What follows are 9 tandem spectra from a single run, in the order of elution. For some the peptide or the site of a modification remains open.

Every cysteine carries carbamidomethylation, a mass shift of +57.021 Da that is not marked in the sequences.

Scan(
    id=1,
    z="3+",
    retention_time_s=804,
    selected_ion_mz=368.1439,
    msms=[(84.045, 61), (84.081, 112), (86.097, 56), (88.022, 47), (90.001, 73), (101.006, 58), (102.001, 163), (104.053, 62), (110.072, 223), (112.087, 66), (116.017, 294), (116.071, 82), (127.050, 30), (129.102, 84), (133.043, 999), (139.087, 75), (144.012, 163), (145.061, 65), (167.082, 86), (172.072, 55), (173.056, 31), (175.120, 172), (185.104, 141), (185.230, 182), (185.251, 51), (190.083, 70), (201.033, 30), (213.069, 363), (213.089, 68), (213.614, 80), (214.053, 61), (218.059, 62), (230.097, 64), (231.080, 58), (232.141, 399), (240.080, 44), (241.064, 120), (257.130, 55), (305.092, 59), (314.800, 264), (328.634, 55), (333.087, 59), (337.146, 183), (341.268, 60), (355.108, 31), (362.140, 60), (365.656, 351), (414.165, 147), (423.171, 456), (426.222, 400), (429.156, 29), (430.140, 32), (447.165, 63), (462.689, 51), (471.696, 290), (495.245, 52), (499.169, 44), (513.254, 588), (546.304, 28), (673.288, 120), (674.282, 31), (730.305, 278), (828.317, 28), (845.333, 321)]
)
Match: CPN(deam)GCSGHGR
Reliability: 99%
Next best: none close
PTMs: deamidation on N3
Calculated monoisotopic mass: 1101.4080 Da
Order not fixed by the main ion series: none
Fragment assignments: 175.120 [y1] | 232.141 [y2] | 185.104 [y3^2] | 426.222 [y4] | 213.614 [y4^2] | 513.254 [y5] | 257.130 [y5^2] | 673.288 [y6] | 337.146 [y6^2] | 730.305 [y7] | 365.656 [y7^2] | 845.333 [y8] | 423.171 [y8^2] | 471.696 [y9^2] | 314.800 [y9^3] | 430.140 [b4] | 495.245 [y5-H2O] | 328.634 [y6-NH3^2] | 414.165 [y8-H2O^2] | 462.689 [y9-H2O^2] | 240.080 [b2-H2O] | 355.108 [b3-H2O] | 133.043 [a1] | 230.097 [a2] | 362.140 [precursor-H2O^3] | 127.050 [internal-SG-H2O] | 145.061 [internal-SG] | 173.056 [internal-N(deam)G] | 213.089 [internal-PN(deam)] | 218.059 [internal-GC] | 305.092 [internal-GCS] | 333.087 [internal-N(deam)GC] | 110.072 [imm H] | 112.087 [imm R-NH3]

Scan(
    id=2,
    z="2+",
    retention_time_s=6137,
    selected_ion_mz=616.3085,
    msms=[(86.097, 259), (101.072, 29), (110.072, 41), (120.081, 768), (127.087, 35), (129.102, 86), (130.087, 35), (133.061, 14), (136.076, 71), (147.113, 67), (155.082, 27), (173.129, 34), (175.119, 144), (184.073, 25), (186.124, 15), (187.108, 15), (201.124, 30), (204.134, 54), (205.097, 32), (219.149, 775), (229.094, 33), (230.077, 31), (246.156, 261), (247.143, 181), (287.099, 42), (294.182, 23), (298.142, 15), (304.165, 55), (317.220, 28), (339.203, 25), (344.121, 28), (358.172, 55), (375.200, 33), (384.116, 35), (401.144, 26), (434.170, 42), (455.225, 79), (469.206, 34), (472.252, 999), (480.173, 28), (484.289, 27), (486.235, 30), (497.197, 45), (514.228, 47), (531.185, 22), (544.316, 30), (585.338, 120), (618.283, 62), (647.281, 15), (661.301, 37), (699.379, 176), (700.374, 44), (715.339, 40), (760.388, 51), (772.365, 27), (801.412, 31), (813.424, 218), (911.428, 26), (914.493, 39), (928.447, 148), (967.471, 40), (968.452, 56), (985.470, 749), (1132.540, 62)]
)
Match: VFGN(deam)NNIPEAR
Reliability: 99%
Next best: none close
PTMs: deamidation on N4
Calculated monoisotopic mass: 1230.5993 Da
Order not fixed by the main ion series: none
Fragment assignments: 175.119 [y1] | 246.156 [y2] | 375.200 [y3] | 472.252 [y4] | 585.338 [y5] | 699.379 [y6] | 813.424 [y7] | 928.447 [y8] | 985.470 [y9] | 1132.540 [y10] | 247.143 [b2] | 304.165 [b3] | 647.281 [b6] | 358.172 [y3-NH3] | 455.225 [y4-NH3] | 911.428 [y8-NH3] | 967.471 [y9-H2O] | 968.452 [b9-H2O] | 219.149 [a2] | 205.097 [internal-FG] | 229.094 [internal-NN] | 230.077 [internal-N(deam)N] | 287.099 [internal-GN(deam)N] | 298.142 [internal-PEA] | 344.121 [internal-N(deam)NN] | 401.144 [internal-GN(deam)NN] | 434.170 [internal-FGN(deam)N] | 86.097 [imm L/I] | 120.081 [imm F]

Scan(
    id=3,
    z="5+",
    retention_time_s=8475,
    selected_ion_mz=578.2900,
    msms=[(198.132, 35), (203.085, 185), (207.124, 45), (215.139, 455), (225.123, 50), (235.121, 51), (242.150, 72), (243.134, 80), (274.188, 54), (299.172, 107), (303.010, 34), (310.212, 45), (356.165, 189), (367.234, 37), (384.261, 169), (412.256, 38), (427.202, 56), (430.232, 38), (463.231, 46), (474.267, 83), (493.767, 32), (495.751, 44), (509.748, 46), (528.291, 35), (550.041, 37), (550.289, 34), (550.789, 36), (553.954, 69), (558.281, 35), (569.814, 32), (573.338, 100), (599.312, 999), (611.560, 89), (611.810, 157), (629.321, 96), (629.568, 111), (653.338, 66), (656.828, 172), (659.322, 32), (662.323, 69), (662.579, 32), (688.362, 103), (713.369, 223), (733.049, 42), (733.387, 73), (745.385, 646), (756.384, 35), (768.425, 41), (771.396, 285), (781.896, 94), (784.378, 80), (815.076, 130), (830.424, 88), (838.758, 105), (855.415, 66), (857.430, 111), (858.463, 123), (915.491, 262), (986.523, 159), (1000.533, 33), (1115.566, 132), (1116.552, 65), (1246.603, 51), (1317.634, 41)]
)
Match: EIMAMN(deam)GNRPIPHIDPSRPMTPQQR
Reliability: 80%
Next best: EIMAMNGN(deam)RPIPHIDPSRPMTPQQR (prob. 15%)
Localization is not certain.
Fragment assignments for the first candidate: 528.291 [y4] | 857.430 [y7] | 550.789 [y9^2] | 599.312 [y10^2] | 656.828 [y11^2] | 713.369 [y12^2] | 781.896 [y13^2] | 830.424 [y14^2] | 553.954 [y14^3] | 733.049 [y19^3] | 771.396 [y20^3] | 815.076 [y21^3] | 838.758 [y22^3] | 243.134 [b2] | 225.123 [b2-H2O] | 356.165 [b3-H2O] | 427.202 [b4-H2O] | 215.139 [a2] | 203.085 [internal-MA] | 207.124 [internal-PH-CO] | 235.121 [internal-PH] | 463.231 [internal-PHID] | 733.387 [y19^3 isotope]

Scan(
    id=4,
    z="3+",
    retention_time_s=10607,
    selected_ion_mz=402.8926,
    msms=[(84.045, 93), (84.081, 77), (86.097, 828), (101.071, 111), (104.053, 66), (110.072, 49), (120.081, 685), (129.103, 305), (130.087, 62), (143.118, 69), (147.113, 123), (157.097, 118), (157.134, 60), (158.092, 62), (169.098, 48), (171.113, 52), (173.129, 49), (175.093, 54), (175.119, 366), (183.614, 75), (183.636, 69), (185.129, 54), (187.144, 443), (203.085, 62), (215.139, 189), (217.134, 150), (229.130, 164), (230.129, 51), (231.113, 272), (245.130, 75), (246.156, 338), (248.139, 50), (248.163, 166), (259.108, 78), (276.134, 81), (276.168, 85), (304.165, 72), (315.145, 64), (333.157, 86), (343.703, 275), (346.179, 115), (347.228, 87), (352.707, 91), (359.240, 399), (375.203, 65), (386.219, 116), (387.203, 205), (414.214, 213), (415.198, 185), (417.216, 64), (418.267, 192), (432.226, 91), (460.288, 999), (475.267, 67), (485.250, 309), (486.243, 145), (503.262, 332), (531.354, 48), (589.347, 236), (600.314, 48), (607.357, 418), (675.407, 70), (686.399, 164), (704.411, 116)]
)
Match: QFGVAPFTIAR
Reliability: 99%
Next best: none close
PTMs: none
Calculated monoisotopic mass: 1205.6557 Da
Order not fixed by the main ion series: Q1-F2
Fragment assignments: 175.119 [y1] | 246.156 [y2] | 359.240 [y3] | 460.288 [y4] | 607.357 [y5] | 704.411 [y6] | 352.707 [y6^2] | 276.134 [b2] | 333.157 [b3] | 432.226 [b4] | 503.262 [b5] | 600.314 [b6] | 158.092 [y1-NH3] | 229.130 [y2-NH3] | 589.347 [y5-H2O] | 686.399 [y6-H2O] | 343.703 [y6-H2O^2] | 259.108 [b2-NH3] | 315.145 [b3-H2O] | 414.214 [b4-H2O] | 415.198 [b4-NH3] | 485.250 [b5-H2O] | 101.071 [a1] | 248.139 [a2] | 475.267 [a5] | 129.103 [internal-GV-CO] | 143.118 [internal-VA-CO] | 157.097 [internal-GV] | 157.134 [internal-IA-CO] | 169.098 [internal-AP] | 171.113 [internal-VA] | 185.129 [internal-IA] | 187.144 [internal-TI-CO] | 215.139 [internal-TI] | 217.134 [internal-PF-CO] | 245.130 [internal-PF] | 304.165 [internal-FGV] | 346.179 [internal-PFT] | 375.203 [internal-FGVA] | 417.216 [internal-APFT] | 84.045 [imm Q-NH3] | 86.097 [imm L/I] | 120.081 [imm F]

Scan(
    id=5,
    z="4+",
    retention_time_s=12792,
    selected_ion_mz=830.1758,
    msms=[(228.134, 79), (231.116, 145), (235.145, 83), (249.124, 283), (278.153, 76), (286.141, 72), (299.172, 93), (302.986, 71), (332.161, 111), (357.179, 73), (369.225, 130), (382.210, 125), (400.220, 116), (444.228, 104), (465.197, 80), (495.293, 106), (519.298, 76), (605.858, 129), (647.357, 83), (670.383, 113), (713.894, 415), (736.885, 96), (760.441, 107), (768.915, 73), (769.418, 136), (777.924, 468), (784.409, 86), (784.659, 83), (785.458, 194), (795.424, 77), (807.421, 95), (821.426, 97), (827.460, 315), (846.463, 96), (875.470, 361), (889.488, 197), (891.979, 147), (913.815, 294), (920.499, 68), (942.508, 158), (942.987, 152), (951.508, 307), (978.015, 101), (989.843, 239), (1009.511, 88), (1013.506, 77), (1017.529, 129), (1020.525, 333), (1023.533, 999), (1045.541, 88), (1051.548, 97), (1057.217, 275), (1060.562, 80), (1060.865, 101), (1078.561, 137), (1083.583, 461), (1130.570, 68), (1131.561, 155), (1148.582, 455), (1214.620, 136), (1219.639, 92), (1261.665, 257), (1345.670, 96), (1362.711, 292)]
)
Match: FTTDLDSPRDLTATEVQSETALLTWRPPR at M+1
Reliability: 90%
Next best: none close
PTMs: none
Calculated monoisotopic mass: 3315.6735 Da
Order not fixed by the main ion series: P8-T12, T20-R26, P27-R29
Fragment assignments: 369.225 [y3] | 605.858 [y10^2] | 670.383 [y11^2] | 713.894 [y12^2] | 777.924 [y13^2] | 827.460 [y14^2] | 891.979 [y15^2] | 942.508 [y16^2] | 978.015 [y17^2] | 846.463 [y22^3] | 875.470 [y23^3] | 913.815 [y24^3] | 951.508 [y25^3] | 989.843 [y26^3] | 1023.533 [y27^3] | 1057.217 [y28^3] | 249.124 [b2] | 465.197 [b4] | 795.424 [y6-NH3] | 768.915 [y13-H2O^2] | 769.418 [y13-NH3^2] | 231.116 [b2-H2O] | 332.161 [b3-H2O] | 228.134 [internal-VQ] | 357.179 [internal-EVQ]

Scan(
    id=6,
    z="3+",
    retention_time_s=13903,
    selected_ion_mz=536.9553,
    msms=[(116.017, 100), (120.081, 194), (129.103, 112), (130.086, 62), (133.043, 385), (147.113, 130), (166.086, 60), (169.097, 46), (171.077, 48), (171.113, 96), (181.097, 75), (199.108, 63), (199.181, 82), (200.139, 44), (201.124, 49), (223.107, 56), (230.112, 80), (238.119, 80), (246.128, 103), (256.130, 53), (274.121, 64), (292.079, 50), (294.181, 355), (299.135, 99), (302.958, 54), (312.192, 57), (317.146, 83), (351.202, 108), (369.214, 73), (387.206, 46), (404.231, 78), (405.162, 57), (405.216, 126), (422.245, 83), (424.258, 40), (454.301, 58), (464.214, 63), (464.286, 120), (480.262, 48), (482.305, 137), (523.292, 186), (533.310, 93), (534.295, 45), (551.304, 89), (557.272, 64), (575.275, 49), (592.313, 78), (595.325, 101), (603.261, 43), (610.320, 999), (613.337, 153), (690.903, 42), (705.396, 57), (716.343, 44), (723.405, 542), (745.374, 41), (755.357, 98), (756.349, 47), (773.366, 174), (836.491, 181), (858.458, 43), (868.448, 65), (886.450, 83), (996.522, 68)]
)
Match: LGPTLMCLLSTQFK
Reliability: 99%
Next best: none close
PTMs: only the fixed ones
Calculated monoisotopic mass: 1607.8415 Da
Order not fixed by the main ion series: L1-G2, P3-T4
Fragment assignments: 147.113 [y1] | 294.181 [y2] | 422.245 [y3] | 523.292 [y4] | 610.320 [y5] | 723.405 [y6] | 836.491 [y7] | 996.522 [y8] | 171.113 [b2] | 369.214 [b4] | 482.305 [b5] | 613.337 [b6] | 773.366 [b7] | 886.450 [b8] | 129.103 [y1-H2O] | 130.086 [y1-NH3] | 404.231 [y3-H2O] | 405.216 [y3-NH3] | 592.313 [y5-H2O] | 705.396 [y6-H2O] | 351.202 [b4-H2O] | 464.286 [b5-H2O] | 595.325 [b6-H2O] | 755.357 [b7-H2O] | 868.448 [b8-H2O] | 454.301 [a5] | 745.374 [a7] | 858.458 [a8] | 181.097 [internal-PT-H2O] | 199.108 [internal-PT] | 201.124 [internal-LS] | 230.112 [internal-TQ] | 238.119 [internal-GPT-H2O] | 246.128 [internal-CL-CO] | 256.130 [internal-GPT] | 274.121 [internal-CL] | 292.079 [internal-MC] | 299.135 [internal-STQ-H2O] | 312.192 [internal-PTL] | 317.146 [internal-STQ] | 387.206 [internal-CLL] | 405.162 [internal-LMC] | 464.214 [internal-STQF] | 603.261 [internal-PTLMC] | 120.081 [imm F] | 133.043 [imm C(cam)]

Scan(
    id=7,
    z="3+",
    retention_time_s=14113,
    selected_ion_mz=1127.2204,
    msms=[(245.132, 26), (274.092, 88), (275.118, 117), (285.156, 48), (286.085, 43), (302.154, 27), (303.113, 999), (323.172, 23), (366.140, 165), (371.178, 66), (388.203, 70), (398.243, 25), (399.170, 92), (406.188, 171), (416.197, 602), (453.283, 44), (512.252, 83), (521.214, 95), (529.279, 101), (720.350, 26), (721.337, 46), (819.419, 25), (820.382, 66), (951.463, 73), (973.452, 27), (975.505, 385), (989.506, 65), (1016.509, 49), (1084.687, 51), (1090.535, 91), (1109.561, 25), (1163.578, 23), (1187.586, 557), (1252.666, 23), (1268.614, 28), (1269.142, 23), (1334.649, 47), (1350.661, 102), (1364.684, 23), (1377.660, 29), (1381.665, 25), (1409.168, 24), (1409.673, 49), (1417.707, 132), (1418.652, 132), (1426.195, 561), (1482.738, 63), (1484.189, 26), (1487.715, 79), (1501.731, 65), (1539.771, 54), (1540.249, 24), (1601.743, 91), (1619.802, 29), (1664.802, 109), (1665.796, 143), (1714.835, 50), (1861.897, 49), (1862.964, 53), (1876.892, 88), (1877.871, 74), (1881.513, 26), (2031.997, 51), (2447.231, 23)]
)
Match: NGMIIPSMYNNLGLFINHYPN(deam)GVVTVNCAR
Reliability: 98%
Next best: none close
PTMs: deamidation on N21
Calculated monoisotopic mass: 3378.6312 Da
Order not fixed by the main ion series: N1-M3, S7-M8, Y9-L12, G13-L14, G22-V23, T25-N27, C28-R30
Fragment assignments: 406.188 [y3] | 720.350 [y6] | 819.419 [y7] | 975.505 [y9] | 1090.535 [y10] | 1187.586 [y11] | 1350.661 [y12] | 1487.715 [y13] | 1601.743 [y14] | 1714.835 [y15] | 1861.897 [y16] | 2031.997 [y18] | 1016.509 [y18^2] | 1268.614 [y22^2] | 1377.660 [y24^2] | 1426.195 [y25^2] | 1482.738 [y26^2] | 303.113 [b3] | 416.197 [b4] | 529.279 [b5] | 1665.796 [b15] | 286.085 [b3-NH3] | 399.170 [b4-NH3] | 512.252 [b5-NH3] | 1501.731 [b14-NH3] | 275.118 [a3] | 388.203 [a4] | 245.132 [internal-MI] | 285.156 [internal-NLG] | 302.154 [internal-GMI] | 398.243 [internal-NLGL]

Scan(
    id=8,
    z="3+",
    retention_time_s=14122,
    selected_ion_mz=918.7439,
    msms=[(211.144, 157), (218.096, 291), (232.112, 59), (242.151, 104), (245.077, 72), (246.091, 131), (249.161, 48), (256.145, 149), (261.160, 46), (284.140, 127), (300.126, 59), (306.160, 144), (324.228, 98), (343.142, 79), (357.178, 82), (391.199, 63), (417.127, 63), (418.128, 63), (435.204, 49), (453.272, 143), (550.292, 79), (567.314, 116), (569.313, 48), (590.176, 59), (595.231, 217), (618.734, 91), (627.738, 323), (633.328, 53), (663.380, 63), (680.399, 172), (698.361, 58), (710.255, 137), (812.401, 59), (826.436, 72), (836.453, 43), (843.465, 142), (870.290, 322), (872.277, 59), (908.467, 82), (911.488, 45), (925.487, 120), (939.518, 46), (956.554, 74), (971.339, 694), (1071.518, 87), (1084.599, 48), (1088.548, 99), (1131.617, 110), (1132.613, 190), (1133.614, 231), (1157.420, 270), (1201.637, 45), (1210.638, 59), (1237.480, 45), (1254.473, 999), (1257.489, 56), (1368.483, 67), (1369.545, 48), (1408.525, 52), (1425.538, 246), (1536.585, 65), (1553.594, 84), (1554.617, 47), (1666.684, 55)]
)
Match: NMPLLENLYLQGNPWTCDCEMR
Reliability: 99%
Next best: none close
PTMs: only the fixed ones
Calculated monoisotopic mass: 2753.2070 Da
Order not fixed by the main ion series: N1-M2, G12-N13, M21-R22
Fragment assignments: 306.160 [y2] | 435.204 [y3] | 595.231 [y4] | 710.255 [y5] | 870.290 [y6] | 971.339 [y7] | 1157.420 [y8] | 1254.473 [y9] | 627.738 [y9^2] | 1425.538 [y11] | 1553.594 [y12] | 1666.684 [y13] | 246.091 [b2] | 343.142 [b3] | 569.313 [b5] | 698.361 [b6] | 812.401 [b7] | 925.487 [b8] | 1088.548 [b9] | 1201.637 [b10] | 618.734 [y9-H2O^2] | 1408.525 [y11-NH3] | 1536.585 [y12-NH3] | 908.467 [b8-NH3] | 1071.518 [b9-NH3] | 218.096 [a2] | 211.144 [internal-PL] | 242.151 [internal-LQ] | 256.145 [internal-PW-CO] | 284.140 [internal-PW] | 324.228 [internal-PLL] | 357.178 [internal-LEN] | 391.199 [internal-NLY] | 453.272 [internal-PLLE] | 567.314 [internal-PLLEN] | 680.399 [internal-PLLENL]

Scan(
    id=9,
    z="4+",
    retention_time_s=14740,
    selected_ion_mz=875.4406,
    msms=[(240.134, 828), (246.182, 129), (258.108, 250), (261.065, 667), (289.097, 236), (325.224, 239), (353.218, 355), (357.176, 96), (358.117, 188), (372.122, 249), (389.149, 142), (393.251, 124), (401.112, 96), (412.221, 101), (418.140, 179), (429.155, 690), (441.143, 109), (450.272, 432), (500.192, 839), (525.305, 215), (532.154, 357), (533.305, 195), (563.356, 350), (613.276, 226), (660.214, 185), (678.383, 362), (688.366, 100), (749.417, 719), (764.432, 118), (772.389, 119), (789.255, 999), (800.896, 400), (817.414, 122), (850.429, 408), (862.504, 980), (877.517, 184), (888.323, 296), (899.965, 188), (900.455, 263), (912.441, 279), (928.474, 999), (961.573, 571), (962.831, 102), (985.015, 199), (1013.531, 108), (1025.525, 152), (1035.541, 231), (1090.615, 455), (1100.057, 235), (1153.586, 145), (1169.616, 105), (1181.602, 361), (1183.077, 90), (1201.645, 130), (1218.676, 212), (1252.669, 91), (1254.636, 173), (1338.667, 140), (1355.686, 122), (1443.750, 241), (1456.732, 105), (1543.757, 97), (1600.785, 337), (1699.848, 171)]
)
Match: (carb)-GCPAALPLSNLYETLGVVGSTTTQLYTDRTEK
Reliability: 99%
Next best: none close
PTMs: carbamylation on the N-terminus
Calculated monoisotopic mass: 3497.7348 Da
Order not fixed by the main ion series: G1-C2, P7-L8, S9-L11, Y26-D28, R29-K32
Fragment assignments: 533.305 [y4] | 912.441 [y7] | 1025.525 [y8] | 1153.586 [y9] | 1254.636 [y10] | 1355.686 [y11] | 1456.732 [y12] | 1543.757 [y13] | 772.389 [y13^2] | 1600.785 [y14] | 800.896 [y14^2] | 1699.848 [y15] | 850.429 [y15^2] | 899.965 [y16^2] | 928.474 [y17^2] | 985.015 [y18^2] | 1035.541 [y19^2] | 1100.057 [y20^2] | 1181.602 [y21^2] | 1338.667 [y24^2] | 1443.750 [y26^2] | 962.831 [y26^3] | 261.065 [b2] | 358.117 [b3] | 429.155 [b4] | 500.192 [b5] | 613.276 [b6] | 240.134 [internal-PAA] | 353.218 [internal-PAAL] | 412.221 [internal-PLSN] | 450.272 [internal-PAALP] | 525.305 [internal-PLSNL] | 563.356 [internal-PAALPL] | 688.366 [internal-PLSNLY]

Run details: The sample analysed here came from Homo sapiens. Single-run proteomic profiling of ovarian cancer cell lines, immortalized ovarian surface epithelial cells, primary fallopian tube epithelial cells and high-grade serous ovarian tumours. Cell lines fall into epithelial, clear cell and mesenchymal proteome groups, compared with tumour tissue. The protease used was trypsin. Fragmentation was done with HCD.